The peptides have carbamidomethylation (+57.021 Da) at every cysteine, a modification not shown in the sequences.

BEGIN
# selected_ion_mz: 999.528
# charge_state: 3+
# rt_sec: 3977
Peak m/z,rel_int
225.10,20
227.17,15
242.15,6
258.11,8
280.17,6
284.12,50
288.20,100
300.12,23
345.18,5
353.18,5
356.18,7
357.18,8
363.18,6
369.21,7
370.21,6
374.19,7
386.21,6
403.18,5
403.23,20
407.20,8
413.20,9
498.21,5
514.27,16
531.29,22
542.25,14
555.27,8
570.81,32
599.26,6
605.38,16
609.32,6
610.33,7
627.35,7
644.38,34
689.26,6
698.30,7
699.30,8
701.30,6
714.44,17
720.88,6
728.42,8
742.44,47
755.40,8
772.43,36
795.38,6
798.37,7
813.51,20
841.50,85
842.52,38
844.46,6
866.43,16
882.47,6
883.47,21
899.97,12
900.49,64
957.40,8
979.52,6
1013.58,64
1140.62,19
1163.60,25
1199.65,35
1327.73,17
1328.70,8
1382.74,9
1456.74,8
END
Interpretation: LLLQHHVPSDLEGTEQWLQQLQDLR
Reliability: 99%
Mods: none
Elemental formula: C133H210N38O41
Calculated monoisotopic mass: 2995.5516 Da
From protein: Protein FAM180B (FAM180B, Q6P0A1)
Location: 84-108
Protein's organism: Homo sapiens
Observed mass: 2995.562 Da
Peak labels: {"227.17": "b2", "242.15": "int(LQ)", "258.11": "int(EQ)", "288.20": "y2", "300.12": "int(PSD)", "357.18": "int(LQD)", "370.21": "int(LQQ)", "374.19": "int(HHV)", "386.21": "y3-NH3", "403.18": "int(QHH)", "403.23": "y3", "413.20": "int(PSDL)", "514.27": "y4-NH3", "531.29": "y4", "570.81": "b10++", "599.26": "int(PSDLEG)", "605.38": "b5", "627.35": "b11++", "644.38": "y5", "714.44": "a6", "742.44": "b6", "755.40": "y6-NH3", "772.43": "y6", "813.51": "a7", "841.50": "b7", "882.47": "y7-H2O", "883.47": "y7-NH3", "900.49": "y7", "1013.58": "y8", "1140.62": "b10", "1199.65": "y9", "1327.73": "y10", "1382.74": "b12", "1456.74": "y11"}

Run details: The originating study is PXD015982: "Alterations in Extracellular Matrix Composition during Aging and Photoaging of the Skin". organism=Homo sapiens. The study examines how intrinsic aging and photoaging change the proteomic composition of the human dermal extracellular matrix. Skin from six donors in two groups (likely young and aged) was sampled at the hip, the inner arm (sun-protected) and the forearm (sun-exposed). Each sample was split into sequential cellular, soluble ECM and insoluble ECM fractions, which were analysed separately. Recorded for this sample: material: skin, inner arm (sun-protected); extract: cellular fraction (NaCl/CHAPS). Digestion of the proteins employed trypsin. Measurements were performed with LTQ Orbitrap Velos as the instrument.